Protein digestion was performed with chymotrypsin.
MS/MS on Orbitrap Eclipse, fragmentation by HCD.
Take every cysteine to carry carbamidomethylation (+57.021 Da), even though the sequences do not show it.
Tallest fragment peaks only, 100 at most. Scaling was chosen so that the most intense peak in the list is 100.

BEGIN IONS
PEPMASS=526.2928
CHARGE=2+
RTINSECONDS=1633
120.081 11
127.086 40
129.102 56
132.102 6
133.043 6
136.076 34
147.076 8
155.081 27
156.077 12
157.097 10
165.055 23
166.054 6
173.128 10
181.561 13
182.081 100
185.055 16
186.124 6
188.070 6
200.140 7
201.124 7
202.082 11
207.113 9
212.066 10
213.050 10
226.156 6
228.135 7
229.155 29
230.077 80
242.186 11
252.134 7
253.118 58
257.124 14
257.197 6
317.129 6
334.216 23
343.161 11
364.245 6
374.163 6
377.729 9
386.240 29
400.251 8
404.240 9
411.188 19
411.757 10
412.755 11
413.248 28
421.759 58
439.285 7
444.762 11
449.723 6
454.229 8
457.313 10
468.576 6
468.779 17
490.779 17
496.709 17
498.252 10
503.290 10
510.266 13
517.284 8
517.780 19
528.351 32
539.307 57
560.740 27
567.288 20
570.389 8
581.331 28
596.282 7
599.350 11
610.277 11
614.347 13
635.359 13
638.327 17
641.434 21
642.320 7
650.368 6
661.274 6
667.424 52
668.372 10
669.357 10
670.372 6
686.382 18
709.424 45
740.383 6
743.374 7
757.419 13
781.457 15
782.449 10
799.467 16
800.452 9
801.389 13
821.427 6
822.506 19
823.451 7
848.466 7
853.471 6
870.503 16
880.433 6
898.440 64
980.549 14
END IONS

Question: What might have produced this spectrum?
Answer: DNLKKSIAY
Probability correct: 0.99
Also possible: none found

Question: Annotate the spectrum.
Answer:
182.081	y1 +Y
253.118	y2 +A
581.331	y5 +KSI
709.424	y6 +K
822.506	y7 +L
411.757	y7++
468.779	y8++ +N
230.077	b2 +DN
343.161	b3 +L
599.350	b5 +KK
686.382	b6 +S
799.467	b7 +I
870.503	b8 +A
212.066	b2-H2O
213.050	b2-NH3
454.229	b4-NH3
668.372	b6-H2O
669.357	b6-NH3
781.457	b7-H2O
853.471	b8-NH3
202.082	a2
517.284	parent-H2O++
517.780	parent-NH3++
457.313	internal LKKS
136.076	imm Y
Likely co-fragmented peptide: VGACNPPTDPGRKPL, 3+, precursor 526.94. Ions: y1 132.102, b2 157.097, b3 228.135, y2 229.155, y6 667.424, y7 782.449, y9 980.549